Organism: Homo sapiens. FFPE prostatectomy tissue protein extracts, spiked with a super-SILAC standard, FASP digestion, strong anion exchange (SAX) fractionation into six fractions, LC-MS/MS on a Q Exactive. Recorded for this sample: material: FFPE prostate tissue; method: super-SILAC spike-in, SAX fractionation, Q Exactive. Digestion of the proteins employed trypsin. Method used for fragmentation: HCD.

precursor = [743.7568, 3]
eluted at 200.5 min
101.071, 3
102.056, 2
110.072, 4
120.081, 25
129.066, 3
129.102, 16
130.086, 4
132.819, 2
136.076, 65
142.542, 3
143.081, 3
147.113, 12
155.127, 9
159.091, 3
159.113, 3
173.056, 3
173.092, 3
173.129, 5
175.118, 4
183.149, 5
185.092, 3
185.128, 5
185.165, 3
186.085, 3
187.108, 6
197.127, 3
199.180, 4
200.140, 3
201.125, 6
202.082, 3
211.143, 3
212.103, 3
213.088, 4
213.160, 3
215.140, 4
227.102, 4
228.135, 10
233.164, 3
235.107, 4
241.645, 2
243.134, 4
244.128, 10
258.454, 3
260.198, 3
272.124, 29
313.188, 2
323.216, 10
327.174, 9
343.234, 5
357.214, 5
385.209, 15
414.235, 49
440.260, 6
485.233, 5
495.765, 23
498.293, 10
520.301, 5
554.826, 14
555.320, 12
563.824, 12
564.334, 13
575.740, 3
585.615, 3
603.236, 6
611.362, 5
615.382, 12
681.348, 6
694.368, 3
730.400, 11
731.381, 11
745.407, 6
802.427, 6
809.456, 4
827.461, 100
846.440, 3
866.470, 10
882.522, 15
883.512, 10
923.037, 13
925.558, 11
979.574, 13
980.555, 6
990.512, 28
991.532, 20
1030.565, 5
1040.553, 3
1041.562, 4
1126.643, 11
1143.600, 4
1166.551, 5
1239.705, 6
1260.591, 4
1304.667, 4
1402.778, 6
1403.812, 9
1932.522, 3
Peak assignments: y1-H2O 129.102; y1-NH3 130.086; imm(Y) 136.076; y1 147.113; b2 173.056; LS-CO internal 173.129; PD-CO internal 185.092; VI-CO internal 185.165; PV internal 197.127; LS internal 201.125; NS internal 202.082; PD internal 213.088; VI internal 213.160; a3 244.128; b3 272.124; SKP internal 313.188; y3 343.234; b7++ 357.214; b4 385.209; y8++ 414.235; PDGSK internal 485.233; y9++ 495.765; b5 498.293; b10++ 520.301; b11-H2O++ 554.826; b11-NH3++ 555.320; b11++ 563.824; b12-H2O++ 611.362; y6 615.382; y7 730.400; y8-H2O 809.456; y8 827.461; y16++ 866.470; y17++ 923.037; b9 925.558; y18++ 979.574; y9 990.512; b11 1126.643; y12 1304.667; b13 1402.778
First choice: N(+0.98)GVILSKLVNSLYPDGSKPVK
Confidence: 0.99
Modifications: deamidation on N1
Molecular formula: C101H169N25O31
Calculated mass: 2228.2416 Da
Precursor mass error: +3.1 ppm
Bond coverage: 14 of 20
Protein match: Transgelin (TAGLN, Q01995)
Taxon: Homo sapiens
Measured neutral mass: 2228.249 Da